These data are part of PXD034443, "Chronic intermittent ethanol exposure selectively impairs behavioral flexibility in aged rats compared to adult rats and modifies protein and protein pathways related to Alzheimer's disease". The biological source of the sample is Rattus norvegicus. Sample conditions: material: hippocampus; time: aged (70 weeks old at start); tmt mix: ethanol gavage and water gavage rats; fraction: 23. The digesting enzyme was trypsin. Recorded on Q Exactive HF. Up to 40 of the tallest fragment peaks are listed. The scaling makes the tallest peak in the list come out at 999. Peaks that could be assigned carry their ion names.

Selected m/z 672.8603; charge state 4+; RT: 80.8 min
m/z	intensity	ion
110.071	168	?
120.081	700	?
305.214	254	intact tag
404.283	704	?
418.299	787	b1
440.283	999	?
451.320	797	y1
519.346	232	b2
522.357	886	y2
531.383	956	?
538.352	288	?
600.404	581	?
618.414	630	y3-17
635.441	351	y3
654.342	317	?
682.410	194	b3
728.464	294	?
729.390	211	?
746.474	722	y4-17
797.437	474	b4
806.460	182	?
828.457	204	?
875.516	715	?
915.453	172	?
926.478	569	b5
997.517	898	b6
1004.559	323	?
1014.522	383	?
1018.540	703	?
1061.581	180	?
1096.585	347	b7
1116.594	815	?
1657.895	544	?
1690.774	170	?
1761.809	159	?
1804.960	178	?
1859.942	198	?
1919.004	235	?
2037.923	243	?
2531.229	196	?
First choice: [TMTpro]-LTYDEAVQAC[Carbamidomethyl]LNDGAQIAK[TMTpro]
Chance of being right: 99%
Calculated monoisotopic mass: 2687.4086 Da; Precursor error: +1.3 ppm; Explained intensity: 40%; Bonds covered: 10 of 18; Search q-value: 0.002; Protein: Hyaluronan and proteoglycan link protein 1 (Hapln1, P03994); Measured neutral mass: 2687.412 Da; Stretches of unproven order: Q8-Q16